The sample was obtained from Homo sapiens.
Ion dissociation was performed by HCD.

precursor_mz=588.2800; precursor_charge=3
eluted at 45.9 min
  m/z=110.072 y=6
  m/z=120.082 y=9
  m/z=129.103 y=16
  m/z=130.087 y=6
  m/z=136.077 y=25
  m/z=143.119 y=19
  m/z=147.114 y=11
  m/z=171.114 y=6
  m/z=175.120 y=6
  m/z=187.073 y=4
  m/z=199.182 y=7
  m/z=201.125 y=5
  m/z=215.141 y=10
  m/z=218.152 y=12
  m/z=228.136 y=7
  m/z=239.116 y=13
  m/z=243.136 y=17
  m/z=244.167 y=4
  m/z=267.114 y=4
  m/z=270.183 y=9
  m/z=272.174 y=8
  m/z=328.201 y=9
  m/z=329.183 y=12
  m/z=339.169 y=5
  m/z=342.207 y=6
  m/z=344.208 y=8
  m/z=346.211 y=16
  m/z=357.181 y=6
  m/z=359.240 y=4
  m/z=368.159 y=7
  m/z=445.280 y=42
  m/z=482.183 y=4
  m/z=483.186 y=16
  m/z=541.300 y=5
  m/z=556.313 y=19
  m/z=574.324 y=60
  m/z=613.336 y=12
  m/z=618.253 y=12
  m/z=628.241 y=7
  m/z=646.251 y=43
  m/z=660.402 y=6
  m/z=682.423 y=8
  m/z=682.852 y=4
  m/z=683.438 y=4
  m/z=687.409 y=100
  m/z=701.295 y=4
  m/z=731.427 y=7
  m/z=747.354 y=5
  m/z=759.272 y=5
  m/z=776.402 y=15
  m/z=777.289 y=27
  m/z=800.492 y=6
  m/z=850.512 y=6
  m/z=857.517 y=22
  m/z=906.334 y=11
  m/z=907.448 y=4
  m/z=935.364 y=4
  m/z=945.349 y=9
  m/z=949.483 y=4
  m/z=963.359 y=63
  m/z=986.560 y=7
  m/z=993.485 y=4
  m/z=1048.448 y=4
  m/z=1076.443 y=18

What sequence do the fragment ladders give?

Charge 3+ and m/z 588.2800 put the neutral mass of the precursor at 1761.818 Da.

Stepping through the y ions from the C-terminus, beginning from water plus a proton (19.018):
y1 147.114: +128.096 = K
y2 218.152: +71.038 = A
y3 346.211: +128.059 = Q
y4 445.280: +99.069 = V
y5 574.324: +129.044 = E
y6 687.409: +113.085 = L/I
y7 800.492: +113.083 = L/I
y8 857.517: +57.025 = G
y9 986.560: +129.043 = E
From the end of the y ladder to the whole peptide (MH+): 776.27 = a gap (residues unknown)

b series | from N-terminus | start H+ (1.007):
b2 239.116: +238.109 = a mass that would fit H + T
b3 368.159: +129.043 = E
b4 483.186: +115.027 = D
b5 646.251: +163.065 = Y
b6 777.289: +131.038 = M
b7 906.334: +129.045 = E
b8 963.359: +57.025 = G
b9 1076.443: +113.084 = L/I

The steps fix <gap 238.109>EDYMEGLLEVQAK, where a mass stands for residues that they leave open. Each L may be isoleucine.

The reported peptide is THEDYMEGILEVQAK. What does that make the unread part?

238.109 Da is TH, whose residues add up to 238.107.
The peptide's calculated mass is 1761.824 Da.

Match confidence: 99%
Interpreted peaks: y(6) 687.41; b(8) 963.36; y(5) 574.32; b(5) 646.25; y(4) 445.28; b(6) 777.29; imm. Y 136.08; y(8) 857.52; y(5)-H2O 556.31; GI-CO internal 143.12; b(9) 1076.44; LE internal 243.14; b(4) 483.19; y(3) 346.21; y(1)-H2O 129.10; b(2) 239.12; y(2) 218.15; y(3)-NH3 329.18; a(5) 618.25; b(7) 906.33; y(1) 147.11; LE-CO internal 215.14; y(3)-H2O 328.20; b(8)-H2O 945.35; y(6)^2 344.21; y(9) 986.56; b(3) 368.16; VQ internal 228.14; b(5)-H2O 628.24; LEV internal 342.21; imm. H 110.07; y(1)-NH3 130.09; GI internal 171.11; y(7) 800.49; EVQ internal 357.18; y(2)-NH3 201.13; EVQ-H2O internal 339.17; b(8)^2 482.18; a(9) 1048.45; a(8) 935.36; EG internal 187.07